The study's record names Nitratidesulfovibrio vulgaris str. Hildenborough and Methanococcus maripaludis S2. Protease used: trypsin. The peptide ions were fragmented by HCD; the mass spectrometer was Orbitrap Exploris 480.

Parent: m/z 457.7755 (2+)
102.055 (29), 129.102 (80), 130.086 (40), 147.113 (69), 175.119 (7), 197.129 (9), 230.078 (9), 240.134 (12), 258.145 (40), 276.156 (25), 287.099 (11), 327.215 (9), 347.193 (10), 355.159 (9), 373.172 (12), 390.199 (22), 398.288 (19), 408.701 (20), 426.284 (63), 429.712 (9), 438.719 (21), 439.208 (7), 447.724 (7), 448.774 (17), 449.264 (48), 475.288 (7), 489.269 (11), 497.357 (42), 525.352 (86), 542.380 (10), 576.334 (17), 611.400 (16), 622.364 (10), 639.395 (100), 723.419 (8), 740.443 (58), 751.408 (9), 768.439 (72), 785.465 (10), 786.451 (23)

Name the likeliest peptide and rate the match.
RGLVVNEK (prob. 0.99)

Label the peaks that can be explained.
102.055 = imm E | 129.102 = y1-H2O | 130.086 = y1-NH3 | 147.113 = y1 | 258.145 = y2-H2O | 276.156 = y2 | 327.215 = b3 | 373.172 = y3-NH3 | 390.199 = y3 | 398.288 = a4 | 426.284 = b4 | 448.774 = precursor-H2O^2 | 449.264 = precursor-NH3^2 | 489.269 = y4 | 497.357 = a5 | 525.352 = b5 | 611.400 = a6 | 622.364 = b6-NH3 | 639.395 = b6 | 740.443 = a7 | 751.408 = b7-NH3 | 768.439 = b7